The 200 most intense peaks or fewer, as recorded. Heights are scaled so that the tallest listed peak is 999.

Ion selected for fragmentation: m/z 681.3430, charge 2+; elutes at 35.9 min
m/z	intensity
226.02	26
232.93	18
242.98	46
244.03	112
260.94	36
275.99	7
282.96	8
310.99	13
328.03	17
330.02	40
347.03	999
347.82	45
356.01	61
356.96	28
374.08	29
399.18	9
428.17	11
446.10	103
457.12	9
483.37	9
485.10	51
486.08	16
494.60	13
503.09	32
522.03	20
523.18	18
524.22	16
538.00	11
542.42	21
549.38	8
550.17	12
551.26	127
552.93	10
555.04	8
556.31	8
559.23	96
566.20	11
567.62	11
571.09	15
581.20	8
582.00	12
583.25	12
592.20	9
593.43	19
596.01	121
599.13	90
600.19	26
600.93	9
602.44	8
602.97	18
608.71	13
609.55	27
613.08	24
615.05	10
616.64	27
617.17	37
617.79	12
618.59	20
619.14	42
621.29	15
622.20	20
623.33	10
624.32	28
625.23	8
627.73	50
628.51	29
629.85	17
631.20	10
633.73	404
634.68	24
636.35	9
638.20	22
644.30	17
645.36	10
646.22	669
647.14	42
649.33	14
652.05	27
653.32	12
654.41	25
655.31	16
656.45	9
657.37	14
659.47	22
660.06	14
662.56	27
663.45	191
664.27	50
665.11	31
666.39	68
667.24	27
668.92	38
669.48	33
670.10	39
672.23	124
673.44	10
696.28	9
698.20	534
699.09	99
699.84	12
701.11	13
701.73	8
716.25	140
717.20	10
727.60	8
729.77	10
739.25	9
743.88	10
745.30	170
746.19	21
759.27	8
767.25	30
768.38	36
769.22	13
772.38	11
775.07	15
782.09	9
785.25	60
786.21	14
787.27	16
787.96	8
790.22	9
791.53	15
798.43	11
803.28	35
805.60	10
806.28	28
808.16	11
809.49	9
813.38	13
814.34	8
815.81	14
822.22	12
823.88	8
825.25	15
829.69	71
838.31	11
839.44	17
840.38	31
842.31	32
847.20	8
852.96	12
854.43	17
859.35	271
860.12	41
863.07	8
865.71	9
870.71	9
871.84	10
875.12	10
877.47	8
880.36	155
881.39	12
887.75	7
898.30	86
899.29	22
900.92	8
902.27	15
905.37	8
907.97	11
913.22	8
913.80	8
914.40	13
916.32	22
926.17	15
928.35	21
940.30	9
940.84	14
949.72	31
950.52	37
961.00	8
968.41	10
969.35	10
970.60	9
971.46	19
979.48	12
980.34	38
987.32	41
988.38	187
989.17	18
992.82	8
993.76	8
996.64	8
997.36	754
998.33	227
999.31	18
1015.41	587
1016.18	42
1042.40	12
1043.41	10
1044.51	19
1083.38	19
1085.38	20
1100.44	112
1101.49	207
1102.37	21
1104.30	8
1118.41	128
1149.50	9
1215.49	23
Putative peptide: EMLENVSLVCPK, very high
Molecular formula: C58H100N14O19S2; Theoretical neutral mass: 1360.6731 Da; Cleavages seen: 9 of 11; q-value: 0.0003; From protein: Apolipoprotein B-100 (APOB, P04114); Protein positions: 30-41; Protein's organism: Homo sapiens; Observed mass: 1360.671 Da; Peptide ends: one end was not made by the enzyme; Order not fixed by the main ion series: E1-M2, P11-K12
Annotation: 347.03 y3, 997.36 b9-H2O, 646.22 y6, 1015.41 b9, 698.20 b6-H2O, 859.35 y8, 1101.49 y10, 988.38 y9, 745.30 y7, 716.25 b6, 1118.41 b10, 551.26 y10^2, 672.23 precursor-H2O^2, 244.03 y2, 1100.44 b10-H2O, 446.10 y4, 699.09 b6-H2O+i, 559.23 y5, 599.13 b5-H2O, 898.30 b8-H2O, 356.01 b3-H2O, 785.25 b7-H2O, 485.10 b4-H2O, 242.98 b2-H2O, 647.14 y6+i, 330.02 y3-NH3, 617.17 b5, 260.94 b2, 803.28 b7, 842.31 y8-NH3, 503.09 b4, 374.08 b3, 226.02 y2-H2O, 916.32 b8, 1102.37 y10+i, 746.19 y7+i, 486.08 b4-H2O+i, 717.20 b6+i

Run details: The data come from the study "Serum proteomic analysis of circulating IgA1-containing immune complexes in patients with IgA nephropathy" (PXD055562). Organism: Homo sapiens. The study asks which serum proteins travel with IgA1 in circulating immune complexes in IgA nephropathy. Serum IgA1 from patients and healthy controls was purified and separated by size exclusion chromatography into three molecular forms: immune complexes, polymeric IgA1 and monomeric IgA1. Each form was proteolytically digested and its proteome profiled by LC-MS. The protease used was trypsin. Instrument for these spectra: LTQ Orbitrap Velos. MS2 resolution: low (0.5 m/z tolerance).